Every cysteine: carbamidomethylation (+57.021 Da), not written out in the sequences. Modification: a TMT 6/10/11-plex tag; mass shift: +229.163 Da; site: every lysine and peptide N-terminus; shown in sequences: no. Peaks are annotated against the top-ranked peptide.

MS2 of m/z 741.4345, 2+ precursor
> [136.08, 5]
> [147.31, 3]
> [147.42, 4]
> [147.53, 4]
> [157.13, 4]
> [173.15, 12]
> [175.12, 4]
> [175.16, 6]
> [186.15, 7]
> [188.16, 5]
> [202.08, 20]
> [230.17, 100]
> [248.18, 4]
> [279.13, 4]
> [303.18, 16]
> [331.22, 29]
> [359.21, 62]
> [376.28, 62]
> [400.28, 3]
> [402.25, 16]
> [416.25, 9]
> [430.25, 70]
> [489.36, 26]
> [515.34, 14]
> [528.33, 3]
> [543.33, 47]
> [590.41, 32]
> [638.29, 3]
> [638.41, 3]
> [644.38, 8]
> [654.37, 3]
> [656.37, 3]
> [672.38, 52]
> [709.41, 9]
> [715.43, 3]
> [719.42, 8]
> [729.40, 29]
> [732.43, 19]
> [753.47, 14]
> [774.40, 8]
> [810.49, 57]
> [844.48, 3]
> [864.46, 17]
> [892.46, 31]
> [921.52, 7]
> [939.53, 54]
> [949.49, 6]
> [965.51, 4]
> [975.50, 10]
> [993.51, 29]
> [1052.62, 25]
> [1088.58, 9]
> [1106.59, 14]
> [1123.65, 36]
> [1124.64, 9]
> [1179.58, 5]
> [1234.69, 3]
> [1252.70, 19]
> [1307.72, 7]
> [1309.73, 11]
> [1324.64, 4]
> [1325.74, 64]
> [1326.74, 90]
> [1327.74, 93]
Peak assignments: imm. Y (136.08), whole tag (230.17), a1 (331.22), b1 (359.21), y1 (376.28), a2 (402.25), b2 (430.25), y2 (489.36), a3 (515.34), b3 (543.33), y3 (590.41), a4 (644.38), b4-H2O (654.37), b4 (672.38), b5 (729.40), precursor-H2O++ (732.43), y4 (753.47), y5 (810.49), a6 (864.46), b6 (892.46), y6-H2O (921.52), y6 (939.53), a7 (965.51), b7-H2O (975.50), b7 (993.51), y7 (1052.62), b8-H2O (1088.58), b8 (1106.59), y8 (1123.65)
Top candidate: EAIEGYTLK [confident]
Mods: only the fixed ones
Formula: C62[13C]8H114N12[15N]2O20
Precursor mass error: +0.1 ppm
Intensity explained: 66%
Backbone bonds with an ion: 8 of 8
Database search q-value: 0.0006
Protein match: Long-chain fatty acid--CoA ligase (EU348_10520, A0A411DMK1)
Precursor neutral mass: 1480.854 Da
Residues the ladder does not order: none

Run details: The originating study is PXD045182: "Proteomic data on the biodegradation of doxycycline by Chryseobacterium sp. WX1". Material from Chryseobacterium sp. P567 was analysed. Conditions of this sample: strain: WX1; material: cells; time: 24 h; medium: doxycycline degradation medium. The digesting enzyme was trypsin. Instrument: Orbitrap Exploris 480, HCD.